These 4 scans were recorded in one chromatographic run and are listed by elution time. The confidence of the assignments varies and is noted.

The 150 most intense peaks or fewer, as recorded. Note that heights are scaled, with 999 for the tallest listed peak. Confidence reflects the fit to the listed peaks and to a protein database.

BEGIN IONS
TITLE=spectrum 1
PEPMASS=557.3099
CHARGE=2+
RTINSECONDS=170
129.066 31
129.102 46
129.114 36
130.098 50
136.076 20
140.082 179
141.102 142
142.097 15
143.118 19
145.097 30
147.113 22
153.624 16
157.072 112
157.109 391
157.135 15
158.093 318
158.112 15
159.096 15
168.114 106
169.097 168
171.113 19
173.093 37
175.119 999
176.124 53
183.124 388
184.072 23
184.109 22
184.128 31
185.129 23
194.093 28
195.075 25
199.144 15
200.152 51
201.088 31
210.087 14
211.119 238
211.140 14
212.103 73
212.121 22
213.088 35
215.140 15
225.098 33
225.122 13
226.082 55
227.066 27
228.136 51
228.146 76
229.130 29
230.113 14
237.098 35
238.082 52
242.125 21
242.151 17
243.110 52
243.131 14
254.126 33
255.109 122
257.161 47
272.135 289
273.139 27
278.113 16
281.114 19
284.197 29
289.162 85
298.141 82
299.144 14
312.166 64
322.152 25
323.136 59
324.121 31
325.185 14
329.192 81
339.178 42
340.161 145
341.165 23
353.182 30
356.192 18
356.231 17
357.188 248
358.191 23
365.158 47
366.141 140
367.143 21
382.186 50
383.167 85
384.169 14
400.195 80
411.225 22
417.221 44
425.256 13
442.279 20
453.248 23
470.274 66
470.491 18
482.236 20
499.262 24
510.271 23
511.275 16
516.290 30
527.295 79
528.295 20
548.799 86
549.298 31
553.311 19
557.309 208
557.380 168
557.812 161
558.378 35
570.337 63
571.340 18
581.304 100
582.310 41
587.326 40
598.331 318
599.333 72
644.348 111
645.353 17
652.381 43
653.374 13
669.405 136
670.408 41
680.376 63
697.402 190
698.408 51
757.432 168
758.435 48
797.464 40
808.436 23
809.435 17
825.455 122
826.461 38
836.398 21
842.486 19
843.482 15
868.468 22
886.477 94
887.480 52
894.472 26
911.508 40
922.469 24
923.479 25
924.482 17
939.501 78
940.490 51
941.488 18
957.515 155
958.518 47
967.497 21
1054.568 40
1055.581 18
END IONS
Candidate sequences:
#1 RAELGAVQNR (99%)
Precursor error: +0.2 ppm | Matched intensity: 66% | Order not fixed by the main ion series: none
Matched peaks: 175.119 [y1] | 289.162 [y2] | 417.221 [y3] | 516.290 [y4] | 587.326 [y5] | 644.348 [y6] | 757.432 [y7] | 886.477 [y8] | 957.515 [y9] | 228.146 [b2] | 357.188 [b3] | 470.274 [b4] | 527.295 [b5] | 598.331 [b6] | 697.402 [b7] | 825.455 [b8] | 939.501 [b9] | 157.109 [y1-18] | 158.093 [y1-17] | 272.135 [y2-17] | 400.195 [y3-17] | 499.262 [y4-17] | 868.468 [y8-18] | 940.490 [y9-17] | 211.119 [b2-17] | 339.178 [b3-18] | 340.161 [b3-17] | 453.248 [b4-17] | 510.271 [b5-17] | 581.304 [b6-17] | 680.376 [b7-17] | 808.436 [b8-17] | 922.469 [b9-17] | 129.114 [a1] | 200.152 [a2] | 329.192 [a3] | 442.279 [a4] | 570.337 [a6] | 669.405 [a7] | 797.464 [a8] | 911.508 [a9] | 548.799 [precursor-17(2+)] | 557.309 [precursor(2+)] | 129.066 [internal-GA] | 143.118 [internal-LG-28] | 171.113 [internal-LG] | 173.093 [internal-AE-28] | 201.088 [internal-AE] | 228.136 [internal-VQ] | 242.151 [internal-LGA] | 243.110 [internal-QN] | 356.192 [internal-GAVQ] | 158.112 [y1-18 isotope] | 159.096 [y1-17 isotope] | 176.124 [y1 isotope] | 212.121 [b2-17 isotope] | 273.139 [y2-17 isotope] | 341.165 [b3-17 isotope] | 358.191 [b3 isotope] | 528.295 [b5 isotope] | 549.298 [precursor-17(2+) isotope] | 557.812 [precursor(2+) isotope] | 571.340 [a6 isotope] | 582.310 [b6-17 isotope] | 599.333 [b6 isotope] | 645.353 [y6 isotope] | 670.408 [a7 isotope] | 698.408 [b7 isotope] | 758.435 [y7 isotope] | 809.435 [b8-17 isotope] | 826.461 [b8 isotope] | 887.480 [y8 isotope] | 923.479 [b9-17 isotope] | 924.482 [b9-17 2nd isotope] | 941.488 [y9-17 isotope] | 958.518 [y9 isotope]

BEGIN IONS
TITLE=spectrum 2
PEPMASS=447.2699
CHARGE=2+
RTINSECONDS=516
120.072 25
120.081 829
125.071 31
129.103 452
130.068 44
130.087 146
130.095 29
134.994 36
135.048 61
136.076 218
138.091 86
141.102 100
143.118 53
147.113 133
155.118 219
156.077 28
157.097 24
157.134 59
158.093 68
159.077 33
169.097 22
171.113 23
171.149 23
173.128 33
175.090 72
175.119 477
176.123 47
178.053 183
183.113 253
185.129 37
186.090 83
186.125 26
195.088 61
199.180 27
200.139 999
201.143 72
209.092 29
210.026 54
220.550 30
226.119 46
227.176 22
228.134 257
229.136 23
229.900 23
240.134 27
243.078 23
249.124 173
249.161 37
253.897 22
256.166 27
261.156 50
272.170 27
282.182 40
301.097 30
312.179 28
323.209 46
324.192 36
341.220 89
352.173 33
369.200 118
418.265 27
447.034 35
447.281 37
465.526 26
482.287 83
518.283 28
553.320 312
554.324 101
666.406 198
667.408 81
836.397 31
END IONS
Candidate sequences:
#1 NLIAIGHR (99%)
Precursor error: +1.1 ppm | Matched intensity: 42% | Order not fixed by the main ion series: N1-L2
Matched peaks: 175.119 [y1] | 312.179 [y2] | 369.200 [y3] | 482.287 [y4] | 553.320 [y5] | 666.406 [y6] | 228.134 [b2] | 341.220 [b3] | 158.093 [y1-17] | 352.173 [y3-17] | 323.209 [b3-18] | 324.192 [b3-17] | 200.139 [a2] | 176.123 [y1 isotope] | 201.143 [a2 isotope] | 229.136 [b2 isotope] | 554.324 [y5 isotope] | 667.408 [y6 isotope]

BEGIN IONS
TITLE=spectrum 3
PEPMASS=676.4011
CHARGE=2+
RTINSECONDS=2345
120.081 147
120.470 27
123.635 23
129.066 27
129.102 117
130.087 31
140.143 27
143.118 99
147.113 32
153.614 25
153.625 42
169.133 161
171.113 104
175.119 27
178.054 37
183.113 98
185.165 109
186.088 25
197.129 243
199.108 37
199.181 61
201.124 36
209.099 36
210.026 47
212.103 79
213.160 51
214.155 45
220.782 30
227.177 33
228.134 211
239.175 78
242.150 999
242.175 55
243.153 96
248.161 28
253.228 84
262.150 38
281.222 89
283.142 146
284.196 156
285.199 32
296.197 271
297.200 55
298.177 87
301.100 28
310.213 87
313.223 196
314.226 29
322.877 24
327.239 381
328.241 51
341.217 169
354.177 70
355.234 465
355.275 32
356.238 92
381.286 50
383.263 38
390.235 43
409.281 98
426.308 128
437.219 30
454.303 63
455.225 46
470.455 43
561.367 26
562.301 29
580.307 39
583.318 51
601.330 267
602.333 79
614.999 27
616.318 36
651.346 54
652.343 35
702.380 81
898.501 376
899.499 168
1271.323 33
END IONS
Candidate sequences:
#1 AGLLVPVTPNAATK (99%)
Precursor error: +0.4 ppm | Matched intensity: 61% | Order not fixed by the main ion series: A1-G2, P6-V7, P9-N10
Matched peaks: 147.113 [y1] | 248.161 [y2] | 390.235 [y4] | 601.330 [y6] | 702.380 [y7] | 898.501 [y9] | 129.066 [b2] | 242.150 [b3] | 355.234 [b4] | 454.303 [b5] | 129.102 [y1-18] | 130.087 [y1-17] | 583.318 [y6-18] | 214.155 [a3] | 327.239 [a4] | 426.308 [a5] | 283.142 [internal-PNA] | 284.196 [internal-GLL] | 296.197 [internal-VPV] | 298.177 [internal-PVT] | 310.213 [internal-LVP] | 354.177 [internal-PNAA] | 383.263 [internal-GLLV] | 409.281 [internal-LVPV] | 455.225 [internal-PNAAT] | 580.307 [internal-PVTPNA] | 243.153 [b3 isotope] | 285.199 [internal-GLL isotope] | 297.200 [internal-VPV isotope] | 328.241 [a4 isotope] | 356.238 [b4 isotope] | 602.333 [y6 isotope] | 899.499 [y9 isotope]

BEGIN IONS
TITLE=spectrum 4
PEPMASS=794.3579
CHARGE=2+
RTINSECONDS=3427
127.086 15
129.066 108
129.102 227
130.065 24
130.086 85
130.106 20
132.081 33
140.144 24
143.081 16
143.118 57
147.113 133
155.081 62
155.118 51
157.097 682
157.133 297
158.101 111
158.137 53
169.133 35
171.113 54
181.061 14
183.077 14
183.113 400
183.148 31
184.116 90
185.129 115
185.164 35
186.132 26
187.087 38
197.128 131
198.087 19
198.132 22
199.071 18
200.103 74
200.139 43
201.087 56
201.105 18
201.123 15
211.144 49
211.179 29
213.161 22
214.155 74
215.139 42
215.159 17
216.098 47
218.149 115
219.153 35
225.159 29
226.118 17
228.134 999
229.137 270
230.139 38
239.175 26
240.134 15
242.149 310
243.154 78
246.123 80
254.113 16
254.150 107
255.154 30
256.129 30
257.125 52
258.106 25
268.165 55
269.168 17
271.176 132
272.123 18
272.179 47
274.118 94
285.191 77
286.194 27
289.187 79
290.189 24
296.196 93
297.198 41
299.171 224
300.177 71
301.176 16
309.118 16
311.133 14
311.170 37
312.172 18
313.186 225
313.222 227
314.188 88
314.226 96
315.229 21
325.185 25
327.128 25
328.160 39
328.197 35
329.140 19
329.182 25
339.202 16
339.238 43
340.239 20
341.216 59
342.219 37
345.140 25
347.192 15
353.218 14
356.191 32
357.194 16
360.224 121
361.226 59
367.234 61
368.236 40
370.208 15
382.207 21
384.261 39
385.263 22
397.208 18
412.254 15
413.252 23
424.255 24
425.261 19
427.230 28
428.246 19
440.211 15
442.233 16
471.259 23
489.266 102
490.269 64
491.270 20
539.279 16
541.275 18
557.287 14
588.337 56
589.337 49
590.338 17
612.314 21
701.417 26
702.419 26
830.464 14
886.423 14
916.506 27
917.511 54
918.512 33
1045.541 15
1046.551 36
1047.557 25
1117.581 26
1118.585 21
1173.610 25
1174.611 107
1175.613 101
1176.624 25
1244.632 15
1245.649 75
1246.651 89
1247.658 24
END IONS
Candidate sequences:
#1 SWEALEEMAGHAEK (75%)
#2 SWEALEEMAGHEAK (15%)
The peaks leave doubt about the order of one residue pair.
Matched peaks for the first candidate: 147.113 [y1] | 347.192 [y3] | 541.275 [y5] | 612.314 [y6] | 274.118 [b2] | 129.102 [y1-18] | 130.086 [y1-17] | 329.182 [y3-18] | 246.123 [a2] | 130.106 [y1-18 isotope]
Another precursor seems to contribute: VGAIAGAESQLVEAAAK, 2+, precursor 792.93. Ions: 157.097 [b2] | 218.149 [y2] | 228.134 [b3] | 289.187 [y3] | 341.216 [b4] | 360.224 [y4] | 412.254 [b5] | 489.266 [y5] | 588.337 [y6] | 701.417 [y7] | 916.506 [y9] | 1173.610 [y12]

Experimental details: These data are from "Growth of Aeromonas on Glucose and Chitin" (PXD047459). Species in the dataset: Aeromonas bestiarum and Aeromonas rivuli. Two Aeromonas strains found in drinking water distribution systems were grown in biological triplicate shake flasks on M9 minimal medium with either glucose or amorphous chitin as the sole carbon (and, for chitin, nitrogen) source. Cell pellets and culture supernatants (secretome) were harvested at the growth plateau and analysed by label-free quantitative shotgun proteomics. The aim was to find the enzymes, transporters and pathways used to degrade and use chitin. Experimental condition: strain: DSM 13956; material: culture supernatant (secretome); medium: M9 minimal medium with amorphous chitin 0.5 g/L. Peptides were generated by digestion with trypsin. Precursors were fragmented using HCD; instrument: Q Exactive HF.